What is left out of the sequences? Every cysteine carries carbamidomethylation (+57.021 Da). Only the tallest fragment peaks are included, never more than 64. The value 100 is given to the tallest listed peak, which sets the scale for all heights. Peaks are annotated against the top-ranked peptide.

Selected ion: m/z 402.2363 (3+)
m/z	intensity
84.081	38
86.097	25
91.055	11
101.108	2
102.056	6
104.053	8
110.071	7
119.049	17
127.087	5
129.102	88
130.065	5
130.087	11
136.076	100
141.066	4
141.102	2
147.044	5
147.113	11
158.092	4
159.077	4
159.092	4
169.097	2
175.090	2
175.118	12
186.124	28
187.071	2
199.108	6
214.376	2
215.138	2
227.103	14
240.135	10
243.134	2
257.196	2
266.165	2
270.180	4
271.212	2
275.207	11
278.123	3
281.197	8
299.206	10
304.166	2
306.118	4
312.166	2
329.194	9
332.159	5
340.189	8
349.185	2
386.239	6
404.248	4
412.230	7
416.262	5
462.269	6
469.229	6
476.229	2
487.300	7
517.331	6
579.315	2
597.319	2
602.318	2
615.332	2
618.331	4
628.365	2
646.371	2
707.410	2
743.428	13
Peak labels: 147.113 = y1 +K, 275.207 = y2 +K, 404.248 = y3 +E, 517.331 = y4 +L, 646.371 = y5 +E, 743.428 = y6 +P, 349.185 = b3 +YGK, 462.269 = b4 +I, 129.102 = y1-H2O, 130.087 = y1-NH3, 257.196 = y2-H2O, 386.239 = y3-H2O, 628.365 = y5-H2O, 332.159 = b3-NH3, 299.206 = int. GKI, 469.229 = int. PELE, 597.319 = int. PELEK, 84.081 = imm. K-NH3, 86.097 = imm. L/I, 101.108 = imm. K, 102.056 = imm. E, 136.076 = imm. Y
Assignment: YGKIPELEKK
P(correct): 99%
Molecular formula: C56H93N13O16
Calculated monoisotopic mass: 1203.6863 Da
Cleavages seen: 7 of 9
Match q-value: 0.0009
Neutral mass: 1203.687 Da

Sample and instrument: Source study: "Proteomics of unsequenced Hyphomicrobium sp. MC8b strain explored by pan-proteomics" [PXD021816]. Organism of origin: Hyphomicrobium sp. MC8b. Sample conditions: strain: MC8b; material: cells; medium: mineral minimal medium; time: exponential phase; genome: PRJEB40967. The proteins were cleaved with trypsin. MS instrument: Q Exactive HF.